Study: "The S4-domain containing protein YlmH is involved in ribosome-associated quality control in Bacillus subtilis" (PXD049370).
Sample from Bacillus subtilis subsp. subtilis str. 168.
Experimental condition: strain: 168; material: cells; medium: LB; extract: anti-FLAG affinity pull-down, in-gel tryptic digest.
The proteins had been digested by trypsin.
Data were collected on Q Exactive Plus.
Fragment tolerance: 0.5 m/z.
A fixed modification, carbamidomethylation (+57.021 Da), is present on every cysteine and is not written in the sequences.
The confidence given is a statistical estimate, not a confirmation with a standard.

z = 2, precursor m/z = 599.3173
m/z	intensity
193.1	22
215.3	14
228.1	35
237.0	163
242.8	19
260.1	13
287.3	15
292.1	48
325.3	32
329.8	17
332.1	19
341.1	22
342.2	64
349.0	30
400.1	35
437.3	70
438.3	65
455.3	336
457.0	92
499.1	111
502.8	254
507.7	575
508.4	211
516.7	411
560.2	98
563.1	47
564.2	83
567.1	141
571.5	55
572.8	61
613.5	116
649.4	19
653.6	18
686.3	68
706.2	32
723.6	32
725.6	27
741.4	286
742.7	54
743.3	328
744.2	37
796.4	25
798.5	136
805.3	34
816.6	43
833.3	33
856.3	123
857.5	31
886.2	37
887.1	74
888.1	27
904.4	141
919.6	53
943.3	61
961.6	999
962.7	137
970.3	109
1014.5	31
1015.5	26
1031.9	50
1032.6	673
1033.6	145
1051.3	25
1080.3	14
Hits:
1. KVNIGTQGYAF	almost certain
Mods: none | Calculated monoisotopic mass: 1196.6190 Da | Precursor error: +0.9 ppm | Explained intensity: 62% | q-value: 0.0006 | Protein match: Methyl-accepting chemotaxis protein McpA (mcpA, P39214) | Residues: 194-204 | Species: Bacillus subtilis | Termini: one end was not made by the enzyme
Identified fragments: 237.0 y2 +AF; 400.1 y3 +Y; 457.0 y4 +G; 686.3 y6 +TQ; 743.3 y7 +G; 856.3 y8 +I; 970.3 y9 +N; 228.1 b2 +KV; 342.2 b3 +N; 455.3 b4 +I; 613.5 b6 +GT; 741.4 b7 +Q; 798.5 b8 +G; 961.6 b9 +Y; 1032.6 b10 +A; 516.7 b10++; 325.3 b3-NH3; 437.3 b4-H2O; 1014.5 b10-H2O; 744.2 y7 isotope; 857.5 y8 isotope; 962.7 b9 isotope; 1033.6 b10 isotope